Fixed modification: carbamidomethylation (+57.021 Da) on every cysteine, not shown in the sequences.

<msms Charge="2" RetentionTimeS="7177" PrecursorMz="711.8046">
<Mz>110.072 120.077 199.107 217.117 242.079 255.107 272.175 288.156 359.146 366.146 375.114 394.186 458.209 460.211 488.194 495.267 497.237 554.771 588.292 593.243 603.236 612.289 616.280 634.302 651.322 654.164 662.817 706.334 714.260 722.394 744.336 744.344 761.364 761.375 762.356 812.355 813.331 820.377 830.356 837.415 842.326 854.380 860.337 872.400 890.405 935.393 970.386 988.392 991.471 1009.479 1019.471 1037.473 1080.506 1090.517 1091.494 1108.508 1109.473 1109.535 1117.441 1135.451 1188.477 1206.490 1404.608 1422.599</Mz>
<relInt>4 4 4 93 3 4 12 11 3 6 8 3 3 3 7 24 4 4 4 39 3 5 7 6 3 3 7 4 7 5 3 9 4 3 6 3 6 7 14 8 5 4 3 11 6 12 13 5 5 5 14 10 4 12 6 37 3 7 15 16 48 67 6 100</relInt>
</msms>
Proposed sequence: DSGDLDNLPGS(ph)PR (highly likely)
PTMs: phosphorylation on S11
Formula: C54H88N17O26P
Calculated monoisotopic mass: 1421.5824 Da
Precursor error: +8.6 ppm
Share of listed intensity explained: 34%
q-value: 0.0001
Ion assignments: 272.175 = y(2) | 593.243 = y(5) | 706.334 = y(6) | 820.377 = y(7) | 935.393 = y(8) | 375.114 = b(4) | 488.194 = b(5) | 603.236 = b(6) | 830.356 = b(8) | 495.267 = y(5)-H3PO4 | 722.394 = y(7)-H3PO4 | 837.415 = y(8)-H3PO4 | 242.079 = b(3)-H2O | 812.355 = b(8)-H2O | 813.331 = b(8)-NH3 | 662.817 = precursor-H3PO4^2+ | 1422.599 = precursor

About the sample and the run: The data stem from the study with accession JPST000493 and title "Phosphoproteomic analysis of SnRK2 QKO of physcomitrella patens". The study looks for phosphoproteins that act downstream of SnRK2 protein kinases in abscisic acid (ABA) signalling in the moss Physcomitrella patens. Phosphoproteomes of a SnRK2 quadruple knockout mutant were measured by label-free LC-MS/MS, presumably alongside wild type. Phosphopeptide analysis by LC-MS/MS on a TripleTOF 5600; identification with Mascot and label-free quantification with Skyline. Recorded for this sample: organism: Physcomitrella patens. Protein digestion was performed with trypsin. The measurements were made on TripleTOF 5600.